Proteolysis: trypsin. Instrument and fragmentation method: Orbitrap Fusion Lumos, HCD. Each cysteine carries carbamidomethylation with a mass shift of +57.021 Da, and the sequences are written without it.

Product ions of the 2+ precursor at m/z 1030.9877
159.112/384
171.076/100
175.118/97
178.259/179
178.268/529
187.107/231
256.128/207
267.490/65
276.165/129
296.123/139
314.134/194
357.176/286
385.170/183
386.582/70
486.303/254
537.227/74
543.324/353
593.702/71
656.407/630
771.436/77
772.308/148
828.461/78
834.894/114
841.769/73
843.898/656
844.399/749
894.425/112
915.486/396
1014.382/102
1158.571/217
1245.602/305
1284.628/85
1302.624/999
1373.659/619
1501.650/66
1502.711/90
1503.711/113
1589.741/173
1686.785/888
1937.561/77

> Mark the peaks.
  1302.624 y13
  1686.785 y17
  844.399 y17^2+ M+1
  843.898 y17^2+
  656.407 y6
  1373.659 y14
  915.486 y9
  159.112 a2
  543.324 y5
  1245.602 y12
  357.176 b4-18
  486.303 y4
  187.107 b2
  1158.571 y11
  256.128 b3-18
  314.134 PSE internal
  385.170 PSEA internal
  1589.741 y16
  296.123 PSE-18 internal
  276.165 y2
  834.894 y17-18^2+
  1503.711 y15 M+1
  894.425 y18^2+
  175.118 y1
  1502.711 y15
  828.461 y8
  771.436 y7

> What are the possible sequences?
SVSTPSEAGSQDSGDLGPLTR, probability 0.99

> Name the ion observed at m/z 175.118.
At m/z 175.118: y1, corresponding to the last residue (R), charge 1+.

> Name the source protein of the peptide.
Cytoplasmic dynein 1 intermediate chain 1 (DYNC1I1, A0A8I5N0H5, Papio anubis), residues 102 to 122.

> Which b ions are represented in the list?
b2.

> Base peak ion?
The ion at m/z 1302.624 is y13, corresponding to the last 13 residues (GSQDSGDLGPLTR), charge 1+.